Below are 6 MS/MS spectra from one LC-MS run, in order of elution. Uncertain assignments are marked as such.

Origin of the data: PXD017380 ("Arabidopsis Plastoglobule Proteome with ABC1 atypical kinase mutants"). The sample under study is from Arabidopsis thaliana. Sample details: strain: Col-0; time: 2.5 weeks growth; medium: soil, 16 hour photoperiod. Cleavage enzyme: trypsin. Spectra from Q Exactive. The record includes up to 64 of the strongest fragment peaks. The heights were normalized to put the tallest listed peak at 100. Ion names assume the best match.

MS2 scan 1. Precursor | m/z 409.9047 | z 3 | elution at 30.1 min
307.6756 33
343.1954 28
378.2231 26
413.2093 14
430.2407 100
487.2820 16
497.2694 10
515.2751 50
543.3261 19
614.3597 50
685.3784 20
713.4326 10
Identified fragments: nothing assigned
Candidates, best first: no reliable match

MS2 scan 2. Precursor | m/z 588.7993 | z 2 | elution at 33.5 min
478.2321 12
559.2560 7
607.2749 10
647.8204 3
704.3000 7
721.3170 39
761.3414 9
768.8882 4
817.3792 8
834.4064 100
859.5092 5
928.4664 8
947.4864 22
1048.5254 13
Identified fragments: {"y3": 478.2321, "y4": 607.2749, "y5": 721.3170, "y6": 834.4064, "y7": 947.4864, "y8": 1048.5254, "y6-NH3": 817.3792, "int(LNEW[Oxidation])": 559.2560}
Candidates, best first:
- GATILNEW[Oxidation]EK, probability 75%

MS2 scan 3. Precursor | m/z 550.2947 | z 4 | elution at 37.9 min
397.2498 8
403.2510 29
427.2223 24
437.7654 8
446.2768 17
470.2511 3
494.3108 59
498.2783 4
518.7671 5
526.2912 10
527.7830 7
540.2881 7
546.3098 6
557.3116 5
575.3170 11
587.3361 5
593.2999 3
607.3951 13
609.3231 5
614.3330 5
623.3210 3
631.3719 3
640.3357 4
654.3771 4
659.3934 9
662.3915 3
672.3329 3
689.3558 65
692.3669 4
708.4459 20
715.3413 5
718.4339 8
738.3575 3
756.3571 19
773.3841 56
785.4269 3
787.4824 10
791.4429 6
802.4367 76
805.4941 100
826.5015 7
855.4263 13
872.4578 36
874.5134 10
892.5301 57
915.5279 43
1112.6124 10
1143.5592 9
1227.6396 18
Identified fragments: {"y4": 494.3108, "y5": 607.3951, "y6": 708.4459, "y7": 805.4941, "y7^2+": 403.2510, "y8": 892.5301, "y10": 1112.6124, "y11": 1227.6396, "y11^2+": 614.3330, "b4": 557.3116, "b6": 773.3841, "b7": 872.4578, "b10": 1143.5592, "y7-H2O": 787.4824, "y8-H2O": 874.5134, "y8-H2O^2+": 437.7654, "b4-NH3": 540.2881, "b6-NH3": 756.3571, "b7-NH3": 855.4263, "int(PLTD)": 427.2223, "int(PLTDV)": 526.2912, "int(PTLPHL)": 659.3934}
Candidates, best first:
- W[Dioxidation]KPLTDVVDGYSPTLPHLK, probability 85%
Modifications: dioxidation on W1
Precursor error: +3.5 ppm
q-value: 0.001
Residues whose order the peaks leave open: W1-L4, T5-D6, P16-K19

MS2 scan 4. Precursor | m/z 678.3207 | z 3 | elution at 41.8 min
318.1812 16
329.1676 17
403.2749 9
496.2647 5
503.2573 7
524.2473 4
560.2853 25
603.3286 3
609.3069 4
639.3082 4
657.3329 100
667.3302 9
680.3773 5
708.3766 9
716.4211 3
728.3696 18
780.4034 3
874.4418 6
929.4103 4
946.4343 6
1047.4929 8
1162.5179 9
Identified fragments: {"y5": 503.2573, "y6": 560.2853, "y7": 657.3329, "y7^2+": 329.1676, "y8": 728.3696, "y9": 946.4343, "y10": 1047.4929, "y10^2+": 524.2473, "y11": 1162.5179, "b6": 609.3069, "b7": 708.3766, "y7-H2O": 639.3082, "y9-NH3": 929.4103, "a7": 680.3773}
Candidates, best first:
- ALYFGGVYDTW[Dioxidation]APGGGDVR, probability 90%
Modifications: dioxidation on W11
Precursor error: +3.7 ppm
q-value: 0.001
From protein: Photosystem II CP43 reaction center protein (psbC, P56778)
Residues whose order the peaks leave open: A1-G6, G15-R19

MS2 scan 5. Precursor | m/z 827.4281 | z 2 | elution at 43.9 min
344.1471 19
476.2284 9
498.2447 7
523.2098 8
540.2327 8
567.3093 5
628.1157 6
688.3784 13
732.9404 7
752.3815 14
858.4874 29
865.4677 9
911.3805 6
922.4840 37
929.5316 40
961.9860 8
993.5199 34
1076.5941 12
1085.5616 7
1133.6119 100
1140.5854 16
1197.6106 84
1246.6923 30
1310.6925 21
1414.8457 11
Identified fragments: {"y3": 540.2327, "y5": 752.3815, "y6": 865.4677, "y7": 922.4840, "y8": 993.5199, "y9": 1140.5854, "y10": 1197.6106, "y11": 1310.6925, "y3-CH4SO": 476.2284, "y5-CH4SO": 688.3784, "y7-CH4SO": 858.4874, "y9-CH4SO": 1076.5941, "y10-CH4SO": 1133.6119, "y11-CH4SO": 1246.6923}
Candidates, best first:
- SAGQLGFAGILVW[Dioxidation]M[Oxidation]R, probability 85%
Modifications: dioxidation on W13 and oxidation on M14
Precursor error: +4.3 ppm
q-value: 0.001
Residues whose order the peaks leave open: S1-Q4, L11-V12, W13-R15

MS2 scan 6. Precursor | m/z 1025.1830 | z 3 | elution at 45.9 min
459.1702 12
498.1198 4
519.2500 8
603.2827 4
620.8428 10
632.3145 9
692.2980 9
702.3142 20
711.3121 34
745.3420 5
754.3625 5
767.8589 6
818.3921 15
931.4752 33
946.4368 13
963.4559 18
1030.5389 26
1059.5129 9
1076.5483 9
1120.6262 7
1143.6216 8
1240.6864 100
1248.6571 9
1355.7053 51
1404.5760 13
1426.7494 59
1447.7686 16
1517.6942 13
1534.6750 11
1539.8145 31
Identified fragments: {"y4": 519.2500, "y5": 632.3145, "y7": 818.3921, "y8": 931.4752, "y9": 1030.5389, "y10": 1143.6216, "y11": 1240.6864, "y11^2+": 620.8428, "y12": 1355.7053, "y13": 1426.7494, "y14": 1539.8145, "b9": 963.4559, "b10": 1076.5483, "b13^2+": 711.3121, "b14": 1534.6750, "b14^2+": 767.8589, "b6-H2O": 692.2980, "b9-NH3": 946.4368, "b10-NH3": 1059.5129, "b13-NH3": 1404.5760, "b13-H2O^2+": 702.3142, "b14-NH3": 1517.6942, "int(LDDD)": 459.1702}
Candidates, best first:
- QEVHTN[Deamidated]GPVLDDDILADPLVIDAIENEK, probability 85%
Modifications: deamidation on N6
Precursor error: +4.3 ppm
Residues whose order the peaks leave open: Q1-V9, D22-A23, E25-K28